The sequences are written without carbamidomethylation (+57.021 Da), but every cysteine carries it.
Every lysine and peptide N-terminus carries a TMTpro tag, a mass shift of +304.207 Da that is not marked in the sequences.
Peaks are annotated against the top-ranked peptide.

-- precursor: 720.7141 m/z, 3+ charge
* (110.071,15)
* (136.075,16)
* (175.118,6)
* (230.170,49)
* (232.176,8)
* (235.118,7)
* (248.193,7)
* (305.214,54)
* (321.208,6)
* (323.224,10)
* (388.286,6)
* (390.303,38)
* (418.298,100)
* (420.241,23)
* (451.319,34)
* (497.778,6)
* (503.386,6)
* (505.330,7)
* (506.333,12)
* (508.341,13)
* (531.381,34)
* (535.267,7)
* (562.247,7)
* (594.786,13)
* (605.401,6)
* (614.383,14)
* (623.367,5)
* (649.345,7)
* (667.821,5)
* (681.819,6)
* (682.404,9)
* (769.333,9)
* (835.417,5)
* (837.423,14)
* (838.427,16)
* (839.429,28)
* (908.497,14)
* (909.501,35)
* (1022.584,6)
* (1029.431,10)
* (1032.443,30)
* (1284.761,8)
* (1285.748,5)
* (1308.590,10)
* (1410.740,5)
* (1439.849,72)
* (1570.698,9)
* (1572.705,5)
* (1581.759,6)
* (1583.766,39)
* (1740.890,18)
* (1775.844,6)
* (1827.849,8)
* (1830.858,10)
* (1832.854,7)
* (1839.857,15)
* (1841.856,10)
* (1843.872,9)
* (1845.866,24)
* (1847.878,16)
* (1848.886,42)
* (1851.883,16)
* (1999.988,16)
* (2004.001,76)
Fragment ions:
- y1 +K, 451.319
- y2 +Y, 614.383
- y10, 1410.740
- y13 +TQT, 1740.890
- b1 +D, 420.241
- b3 +TQ, 649.345
- b5 +TS, 837.423
- Y immonium, 136.075
- whole tag, 305.214
Top hit: DTQTSITDSSAIYK plus a sodium ion in place of a proton (+21.982 Da), site not determined (low)
Precursor neutral mass: 2159.120 Da

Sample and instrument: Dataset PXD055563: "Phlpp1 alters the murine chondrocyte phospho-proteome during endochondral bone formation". Organism(s): Mus musculus. Experimental condition: material: chondrocytes; extract: total protein (unenriched); fraction: 11. Protease used: trypsin. Which instrument? Orbitrap Fusion Lumos.